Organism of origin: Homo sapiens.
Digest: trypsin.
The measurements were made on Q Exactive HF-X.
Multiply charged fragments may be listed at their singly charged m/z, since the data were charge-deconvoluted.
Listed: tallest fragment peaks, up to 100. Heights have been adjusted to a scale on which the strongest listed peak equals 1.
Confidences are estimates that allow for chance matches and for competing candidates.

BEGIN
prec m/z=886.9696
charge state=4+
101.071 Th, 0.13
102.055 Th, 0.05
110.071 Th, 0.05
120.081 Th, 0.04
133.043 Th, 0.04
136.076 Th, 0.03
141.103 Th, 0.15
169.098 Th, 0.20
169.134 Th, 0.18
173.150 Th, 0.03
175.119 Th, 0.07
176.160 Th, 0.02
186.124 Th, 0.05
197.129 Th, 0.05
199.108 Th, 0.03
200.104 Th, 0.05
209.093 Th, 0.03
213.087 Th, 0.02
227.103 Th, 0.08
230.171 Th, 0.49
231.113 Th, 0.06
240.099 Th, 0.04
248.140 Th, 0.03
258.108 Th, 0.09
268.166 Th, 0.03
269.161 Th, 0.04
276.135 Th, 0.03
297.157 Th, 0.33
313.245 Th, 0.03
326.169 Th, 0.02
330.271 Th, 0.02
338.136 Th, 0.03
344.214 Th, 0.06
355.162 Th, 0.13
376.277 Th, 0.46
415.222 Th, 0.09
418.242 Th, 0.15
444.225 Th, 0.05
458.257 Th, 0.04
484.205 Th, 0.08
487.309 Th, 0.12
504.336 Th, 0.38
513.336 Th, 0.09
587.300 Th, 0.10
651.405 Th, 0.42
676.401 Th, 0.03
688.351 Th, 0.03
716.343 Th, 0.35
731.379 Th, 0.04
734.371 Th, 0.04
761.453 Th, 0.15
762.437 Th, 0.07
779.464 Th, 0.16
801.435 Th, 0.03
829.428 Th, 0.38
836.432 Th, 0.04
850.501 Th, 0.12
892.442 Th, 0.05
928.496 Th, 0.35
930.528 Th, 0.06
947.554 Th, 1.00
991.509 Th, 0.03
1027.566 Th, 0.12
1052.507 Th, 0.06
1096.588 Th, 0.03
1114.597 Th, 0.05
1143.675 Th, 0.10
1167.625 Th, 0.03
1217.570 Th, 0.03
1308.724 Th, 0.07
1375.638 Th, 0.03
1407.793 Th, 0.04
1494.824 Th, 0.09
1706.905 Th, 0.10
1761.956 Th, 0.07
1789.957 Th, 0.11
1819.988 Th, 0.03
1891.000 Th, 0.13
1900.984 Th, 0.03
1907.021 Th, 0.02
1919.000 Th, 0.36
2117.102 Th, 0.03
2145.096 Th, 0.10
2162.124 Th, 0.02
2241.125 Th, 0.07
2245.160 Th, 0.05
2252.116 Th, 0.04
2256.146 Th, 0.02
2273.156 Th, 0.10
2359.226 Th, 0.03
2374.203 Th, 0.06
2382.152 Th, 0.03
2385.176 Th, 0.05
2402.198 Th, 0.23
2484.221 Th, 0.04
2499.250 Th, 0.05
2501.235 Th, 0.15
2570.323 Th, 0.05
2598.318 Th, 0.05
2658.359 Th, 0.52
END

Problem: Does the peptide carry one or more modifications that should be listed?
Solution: Yes, the peptide carries a TMT 6/10/11-plex tag on the N-terminus, carbamidomethylation on C11, a TMT 6/10/11-plex tag on K12 and a TMT 6/10/11-plex tag on K25.

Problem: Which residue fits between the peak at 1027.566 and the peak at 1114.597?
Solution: The peaks are 87.031 apart, matching serine (S) with residue mass 87.032.

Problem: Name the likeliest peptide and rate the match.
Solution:
1. [TMT6plex]-NNEELVVSASC[Carbamidomethyl]K[TMT6plex]EPEQEPVPAQFQK[TMT6plex] (very strong, 99%)

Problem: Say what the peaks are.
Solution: 376.277 is y1 +K[TMT6plex]; 504.336 is y2 +Q; 651.405 is y3 +F; 779.464 is y4 +Q; 850.501 is y5 +A; 947.554 is y6 +P; 1143.675 is y8 +PV; 344.214 is b1 +[TMT6plex]-N; 458.257 is b2 +N; 587.300 is b3 +E; 716.343 is b4 +E; 829.428 is b5 +L; 928.496 is b6 +V; 1027.566 is b7 +V; 1114.597 is b8 +S; 1789.957 is b12; 1919.000 is b13 +E; 2145.096 is b15 +PE; 2273.156 is b16 +Q; 2402.198 is b17 +E; 2499.250 is b18 +P; 2598.318 is b19 +V; 487.309 is y2-NH3; 761.453 is y4-H2O; 762.437 is y4-NH3; 930.528 is y6-NH3; 1096.588 is b8-H2O; 1167.625 is b9-H2O; 1900.984 is b13-H2O; 2256.146 is b16-NH3; 2385.176 is b17-NH3; 688.351 is a4; 801.435 is a5; 1761.956 is a12; 1891.000 is a13; 2117.102 is a15; 2245.160 is a16; 2374.203 is a17; 2570.323 is a19; 141.103 is internal-PA-CO; 169.098 is internal-PA; 169.134 is internal-PV-CO; 197.129 is internal-PV; 199.108 is internal-EP-CO; 200.104 is internal-AQ; 209.093 is internal-EP-H2O; 227.103 is internal-EP; 240.099 is internal-EQ-H2O; 248.140 is internal-QF-CO; 258.108 is internal-EQ; 268.166 is internal-VPA; 276.135 is internal-QF; 297.157 is internal-PAQ; 355.162 is internal-PEQ; 444.225 is internal-PAQF; 484.205 is internal-EPEQ; 734.371 is internal-SC[Carbamidomethyl]K[TMT6plex]E; 101.071 is Imm-Q; 102.055 is Imm-E; 120.081 is Imm-F; 133.043 is Imm-C(cam); 230.171 is cleaved tag